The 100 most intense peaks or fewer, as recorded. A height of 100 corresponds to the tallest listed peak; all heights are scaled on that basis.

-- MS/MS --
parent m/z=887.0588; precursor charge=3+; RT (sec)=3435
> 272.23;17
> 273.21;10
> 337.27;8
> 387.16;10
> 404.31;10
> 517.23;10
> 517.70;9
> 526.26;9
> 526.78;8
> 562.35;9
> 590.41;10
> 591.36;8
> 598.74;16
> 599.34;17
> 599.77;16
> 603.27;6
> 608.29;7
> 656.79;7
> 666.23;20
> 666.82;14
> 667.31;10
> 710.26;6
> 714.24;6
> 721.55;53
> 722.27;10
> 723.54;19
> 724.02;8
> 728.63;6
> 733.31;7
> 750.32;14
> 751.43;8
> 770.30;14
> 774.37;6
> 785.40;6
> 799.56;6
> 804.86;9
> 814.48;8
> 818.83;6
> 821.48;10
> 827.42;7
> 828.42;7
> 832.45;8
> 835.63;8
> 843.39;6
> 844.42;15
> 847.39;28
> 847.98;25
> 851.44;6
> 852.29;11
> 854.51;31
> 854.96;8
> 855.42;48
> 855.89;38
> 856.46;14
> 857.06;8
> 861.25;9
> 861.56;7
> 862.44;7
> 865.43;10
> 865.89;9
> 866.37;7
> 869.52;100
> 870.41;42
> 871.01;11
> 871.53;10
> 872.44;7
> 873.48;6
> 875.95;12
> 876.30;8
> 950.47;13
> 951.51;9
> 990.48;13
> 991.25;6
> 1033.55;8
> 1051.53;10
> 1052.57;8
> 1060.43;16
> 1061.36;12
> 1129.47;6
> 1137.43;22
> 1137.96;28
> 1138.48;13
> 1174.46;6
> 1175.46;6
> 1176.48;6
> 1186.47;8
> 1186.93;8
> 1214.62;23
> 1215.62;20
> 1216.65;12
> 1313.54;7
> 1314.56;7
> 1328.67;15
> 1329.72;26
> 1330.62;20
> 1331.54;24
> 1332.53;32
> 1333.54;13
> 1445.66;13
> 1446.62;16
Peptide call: [+304.2071]-VSVC[+57.0215]AETYNPDEEEEDTDPR, 0.99
Mods: a TMTpro tag on the N-terminus and carbamidomethylation on C4
Formula: C103[13C]7H168N26[15N]2O46S
Calculated monoisotopic mass: 2658.1564 Da
Mass error: -0.7 ppm
Explained intensity: 30%
Bond coverage: 13 of 19
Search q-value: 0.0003
Order not fixed by the main ion series: S2-V3, P10-E12, D16-T17, P19-R20
Matched peaks:
272.23: y2
387.16: y3
603.27: y5
861.25: y7
990.48: y8
1331.54: y11
666.23: y11++
1445.66: y12
723.54: y12++
804.86: y13++
855.42: y14++
404.31: b1
590.41: b3
750.32: b4
821.48: b5
950.47: b6
1051.53: b7
1214.62: b8
1328.67: b9
835.63: b12++
1137.43: b17++
843.39: y7-H2O
844.42: y7-NH3
1313.54: y11-H2O
1033.55: b7-H2O
562.35: a3
751.43: b4 13C
951.51: b6 13C
1052.57: b7 13C
1215.62: b8 13C

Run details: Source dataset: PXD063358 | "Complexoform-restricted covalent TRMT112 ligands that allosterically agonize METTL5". The origin of the sample is Homo sapiens. Protease used: trypsin. Method used for fragmentation: CID. Fragment masses are of low resolution, good to about 0.5 m/z.